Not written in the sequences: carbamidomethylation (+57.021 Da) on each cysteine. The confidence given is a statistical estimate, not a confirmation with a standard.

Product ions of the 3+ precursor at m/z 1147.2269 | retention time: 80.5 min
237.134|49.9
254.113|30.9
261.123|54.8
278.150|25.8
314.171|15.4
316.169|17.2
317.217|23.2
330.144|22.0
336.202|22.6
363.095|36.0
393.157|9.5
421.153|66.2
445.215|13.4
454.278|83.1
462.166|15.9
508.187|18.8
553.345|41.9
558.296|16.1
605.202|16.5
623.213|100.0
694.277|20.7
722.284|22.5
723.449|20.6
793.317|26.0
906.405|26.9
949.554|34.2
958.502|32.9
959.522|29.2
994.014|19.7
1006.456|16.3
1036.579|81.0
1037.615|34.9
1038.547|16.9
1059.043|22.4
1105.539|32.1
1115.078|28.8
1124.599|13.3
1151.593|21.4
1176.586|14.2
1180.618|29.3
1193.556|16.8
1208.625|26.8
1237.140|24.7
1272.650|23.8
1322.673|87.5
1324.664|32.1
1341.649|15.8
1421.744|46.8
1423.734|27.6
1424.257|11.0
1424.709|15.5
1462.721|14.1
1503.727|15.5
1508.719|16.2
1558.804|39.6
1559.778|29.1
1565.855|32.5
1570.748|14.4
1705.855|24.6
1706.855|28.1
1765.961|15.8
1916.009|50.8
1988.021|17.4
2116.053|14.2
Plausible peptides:
- SSPYCSDVALMIEAPIFHVNGDSPEAVVHVAK 99%
Monoisotopic mass: 3438.6588 Da
Matched intensity: 67%
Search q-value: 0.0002
Precursor neutral mass: 3438.659 Da
Labelled peaks: int. HV 237.13; b3-H2O 254.11; int. PY 261.12; int. IEA 314.17; int. ALM 316.17; y3 317.22; int. VVH 336.20; int. CSD 363.10; int. PYC 421.15; y4 454.28; int. CSDV 462.17; int. SPYC 508.19; y5 553.35; int. PYCSD 623.21; int. PYCSDV 722.28; y7 723.45; y9 949.55; y18++ 958.50; y19++ 994.01; y10 1036.58; y21++ 1115.08; y11 1151.59; y22++ 1180.62; b22-H2O++ 1193.56; y12 1208.63; y23++ 1237.14; y24++ 1272.65; y13 1322.67; y14 1421.74; y15 1558.80; y16 1705.86; y16 M+1 1706.86; y18 1916.01; y20 2116.05

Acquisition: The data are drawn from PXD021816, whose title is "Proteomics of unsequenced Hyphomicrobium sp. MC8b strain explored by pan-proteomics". Sample source (organism): Hyphomicrobium sp. MC8b. Recorded for this sample: strain: MC8b; material: cells; medium: mineral minimal medium; time: exponential phase; genome: PRJEB40967. Proteins were digested with trypsin. Acquired on Q Exactive HF.